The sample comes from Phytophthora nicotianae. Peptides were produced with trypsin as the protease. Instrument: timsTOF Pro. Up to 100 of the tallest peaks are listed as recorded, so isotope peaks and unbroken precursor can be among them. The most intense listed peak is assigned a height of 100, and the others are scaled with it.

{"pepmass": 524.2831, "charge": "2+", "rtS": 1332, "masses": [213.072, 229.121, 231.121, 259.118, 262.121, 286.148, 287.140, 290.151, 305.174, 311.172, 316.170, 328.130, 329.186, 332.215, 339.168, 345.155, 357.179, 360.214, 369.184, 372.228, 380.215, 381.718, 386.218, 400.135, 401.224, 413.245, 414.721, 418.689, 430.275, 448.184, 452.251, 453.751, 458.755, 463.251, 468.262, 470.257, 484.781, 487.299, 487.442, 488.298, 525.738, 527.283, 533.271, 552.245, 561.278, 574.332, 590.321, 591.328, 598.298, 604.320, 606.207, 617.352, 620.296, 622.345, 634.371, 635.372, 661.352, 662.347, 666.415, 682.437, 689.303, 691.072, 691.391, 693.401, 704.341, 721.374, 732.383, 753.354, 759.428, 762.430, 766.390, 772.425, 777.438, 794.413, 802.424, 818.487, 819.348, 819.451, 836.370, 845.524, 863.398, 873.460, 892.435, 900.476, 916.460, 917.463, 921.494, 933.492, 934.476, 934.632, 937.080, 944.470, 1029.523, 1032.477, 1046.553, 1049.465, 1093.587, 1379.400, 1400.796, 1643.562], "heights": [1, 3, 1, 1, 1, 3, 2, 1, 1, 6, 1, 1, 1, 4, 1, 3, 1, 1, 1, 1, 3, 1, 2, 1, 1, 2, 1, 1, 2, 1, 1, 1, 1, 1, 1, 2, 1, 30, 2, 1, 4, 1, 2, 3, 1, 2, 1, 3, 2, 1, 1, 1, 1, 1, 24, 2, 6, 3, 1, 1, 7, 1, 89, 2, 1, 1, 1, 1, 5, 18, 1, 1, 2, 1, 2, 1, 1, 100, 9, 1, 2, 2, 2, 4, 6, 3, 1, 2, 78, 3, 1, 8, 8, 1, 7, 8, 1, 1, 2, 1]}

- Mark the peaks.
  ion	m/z
y4	430.275
y5 +G	487.299
y6 +F	634.371
y7 +G	691.391
y8 +A	762.430
y8^2+	381.718
y9 +G	819.451
y10 +D	934.476
b2 +LD	229.121
b4 +GA	357.179
b6 +GF	561.278
b10	873.460
y4-17	413.245
y6-17	617.352
y9-17	802.424
y10-18	916.460
b4-18	339.168
a4	329.186
a6	533.271
internal GFG	262.121
y5 isotope	488.298
y6 isotope	635.372
y10-18 isotope	917.463

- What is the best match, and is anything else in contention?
  LDGAGFGVGVR, probability 99%

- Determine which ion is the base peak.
  The ion observed at m/z 819.451 is y9. It represents the last 9 residues (GAGFGVGVR), charge 1+.

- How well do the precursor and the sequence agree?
  With a calculated m/z of 524.2827, the error comes to +0.7 ppm.